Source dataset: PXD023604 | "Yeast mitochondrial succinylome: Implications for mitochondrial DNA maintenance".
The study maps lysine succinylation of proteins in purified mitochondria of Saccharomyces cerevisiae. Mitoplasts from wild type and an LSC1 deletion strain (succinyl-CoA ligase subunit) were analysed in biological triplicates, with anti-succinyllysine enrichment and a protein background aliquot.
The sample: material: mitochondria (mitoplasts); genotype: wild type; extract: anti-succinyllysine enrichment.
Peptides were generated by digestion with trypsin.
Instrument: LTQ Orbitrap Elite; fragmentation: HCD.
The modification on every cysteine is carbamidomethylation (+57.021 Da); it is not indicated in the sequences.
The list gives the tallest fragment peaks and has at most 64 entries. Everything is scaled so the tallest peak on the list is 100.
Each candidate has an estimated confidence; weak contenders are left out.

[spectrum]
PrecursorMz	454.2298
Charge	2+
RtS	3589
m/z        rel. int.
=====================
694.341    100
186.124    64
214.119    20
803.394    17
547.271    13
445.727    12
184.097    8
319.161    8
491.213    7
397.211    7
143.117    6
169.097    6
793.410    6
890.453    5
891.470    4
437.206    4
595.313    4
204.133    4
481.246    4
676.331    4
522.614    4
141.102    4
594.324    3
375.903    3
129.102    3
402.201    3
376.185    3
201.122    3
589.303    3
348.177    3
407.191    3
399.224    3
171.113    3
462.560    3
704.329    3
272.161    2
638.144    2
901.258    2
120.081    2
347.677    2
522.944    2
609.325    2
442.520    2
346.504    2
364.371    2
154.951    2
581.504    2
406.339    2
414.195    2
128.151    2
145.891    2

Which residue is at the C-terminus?
K = lysine.

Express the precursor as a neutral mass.
906.445 Da, which is the difference m/z − 1.00728 multiplied by 2.

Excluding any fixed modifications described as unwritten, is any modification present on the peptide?
Yes, the peptide bears succinylation on K4.

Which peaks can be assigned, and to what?
204.133: y2
319.161: y3
547.271: y4
694.341: y5
347.677: y5²⁺
793.410: y6
397.211: y6²⁺
214.119: b2
589.303: b4
704.329: b5
129.102: y1-H2O
676.331: y5-H2O
186.124: a2
376.185: internal-FK(succ)
491.213: internal-FK(succ)D
120.081: immonium F

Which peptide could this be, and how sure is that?
NVFK(succ)DGK - very strong